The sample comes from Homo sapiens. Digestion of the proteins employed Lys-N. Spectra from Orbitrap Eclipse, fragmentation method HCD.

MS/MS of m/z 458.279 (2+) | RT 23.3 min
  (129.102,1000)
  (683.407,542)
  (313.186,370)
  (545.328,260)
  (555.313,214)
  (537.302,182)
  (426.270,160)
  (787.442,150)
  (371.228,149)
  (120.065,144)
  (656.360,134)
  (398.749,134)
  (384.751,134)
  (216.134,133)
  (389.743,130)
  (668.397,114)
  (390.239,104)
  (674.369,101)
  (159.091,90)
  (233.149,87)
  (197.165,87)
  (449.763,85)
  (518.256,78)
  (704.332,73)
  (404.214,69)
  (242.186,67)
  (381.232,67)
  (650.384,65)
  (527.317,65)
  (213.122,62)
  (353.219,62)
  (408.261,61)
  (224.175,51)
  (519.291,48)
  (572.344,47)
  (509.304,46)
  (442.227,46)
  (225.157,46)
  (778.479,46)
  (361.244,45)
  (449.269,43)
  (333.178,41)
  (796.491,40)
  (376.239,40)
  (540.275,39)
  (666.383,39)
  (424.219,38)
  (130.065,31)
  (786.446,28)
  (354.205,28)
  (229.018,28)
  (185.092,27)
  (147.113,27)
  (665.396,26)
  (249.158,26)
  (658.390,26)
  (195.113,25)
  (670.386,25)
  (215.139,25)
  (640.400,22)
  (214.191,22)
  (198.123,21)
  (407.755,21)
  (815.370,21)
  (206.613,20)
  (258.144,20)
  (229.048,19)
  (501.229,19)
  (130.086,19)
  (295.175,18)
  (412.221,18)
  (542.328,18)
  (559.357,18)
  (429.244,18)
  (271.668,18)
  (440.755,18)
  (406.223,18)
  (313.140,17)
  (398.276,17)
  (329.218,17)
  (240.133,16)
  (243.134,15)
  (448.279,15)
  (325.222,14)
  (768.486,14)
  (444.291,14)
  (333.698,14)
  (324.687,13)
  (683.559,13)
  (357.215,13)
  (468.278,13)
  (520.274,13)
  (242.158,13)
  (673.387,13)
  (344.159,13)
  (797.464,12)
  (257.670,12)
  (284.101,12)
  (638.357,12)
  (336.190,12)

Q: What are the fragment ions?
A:
| m/z | ion |
|---|---|
| 683.407 | b6 |
| 313.186 | int PSK |
| 545.328 | y5 |
| 555.313 | b5 |
| 537.302 | b5-H2O |
| 426.270 | int PSKI |
| 371.228 | b3 |
| 120.065 | y1 |
| 656.360 | y6-H2O |
| 398.749 | b7^2 |
| 216.134 | int SK |
| 389.743 | b7-H2O^2 |
| 390.239 | b7-NH3^2 |
| 674.369 | y6 |
| 233.149 | y2 |
| 449.763 | p-NH3^2 |
| 242.186 | b2 |
| 527.317 | y5-H2O |
| 353.219 | b3-H2O |
| 224.175 | b2-H2O |
| 442.227 | int EPSK |
| 225.157 | b2-NH3 |
| 778.479 | b7-H2O |
| 361.244 | y3 |
| 449.269 | p-H2O^2 |
| 796.491 | b7 |
| 666.383 | b6-NH3 |
| 354.205 | b3-NH3 |
| 185.092 | int PS |
| 665.396 | b6-H2O |
| 215.139 | y2-H2O |
| 214.191 | a2 |
| 198.123 | int SK-H2O |
| 295.175 | int PSK-H2O |
| 329.218 | int SKI |
| 243.134 | int LE |
| 448.279 | y4 |
| 333.698 | b6-NH3^2 |
| 468.278 | b4 |

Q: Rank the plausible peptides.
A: KLEPSKIT - near certain, 99%
Probable second peptide in the scan: KKGDLQWNAGEK [z=3] - y1 147.113, y3 333.178, y4 404.214, b4 429.244, y5 518.256, b5 542.328, b6 670.386, y6 704.332